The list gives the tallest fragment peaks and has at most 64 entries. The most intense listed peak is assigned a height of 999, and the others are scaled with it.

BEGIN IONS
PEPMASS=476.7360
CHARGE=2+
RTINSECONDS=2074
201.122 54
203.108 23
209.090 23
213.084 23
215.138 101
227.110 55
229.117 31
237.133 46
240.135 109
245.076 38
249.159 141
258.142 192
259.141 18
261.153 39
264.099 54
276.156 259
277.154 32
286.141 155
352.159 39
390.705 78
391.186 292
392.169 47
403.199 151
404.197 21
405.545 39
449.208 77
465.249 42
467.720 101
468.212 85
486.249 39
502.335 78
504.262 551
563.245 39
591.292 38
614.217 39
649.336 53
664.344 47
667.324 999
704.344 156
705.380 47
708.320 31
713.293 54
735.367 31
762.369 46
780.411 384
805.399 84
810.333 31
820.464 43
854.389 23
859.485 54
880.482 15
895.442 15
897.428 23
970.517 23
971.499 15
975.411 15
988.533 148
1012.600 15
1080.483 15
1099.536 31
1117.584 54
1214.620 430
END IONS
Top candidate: GDLYIDEK (0.99)
Elemental formula: C42H65N9O16; Calculated mass: 951.4549 Da; Precursor mass error: +2.6 ppm; Observed mass: 951.457 Da; Stretches of unproven order: E7-K8
Peaks accounted for:
y5	667.324
y4	504.262
y6	780.411
y3	391.186
y2	276.156
a3	258.142
b3	286.141
LY-CO internal	249.159
p-H2O 2+	467.720
y6 2+	390.705
b4	449.208
DL-CO internal	201.122
y4-H2O	486.249
DE internal	245.076
LY internal	277.154
DL internal	229.117
y7	895.442

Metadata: Sample source (organism): Oncorhynchus mykiss. Sample details: material: posterior intestinal mucosa; treatment: Yersinia ruckeri biotype 2 (A7959-11) bath exposure; time: 3 days post exposure; extract: FASP tryptic digest. Cleaved with trypsin. Measurements were performed with TripleTOF 5600 as the instrument.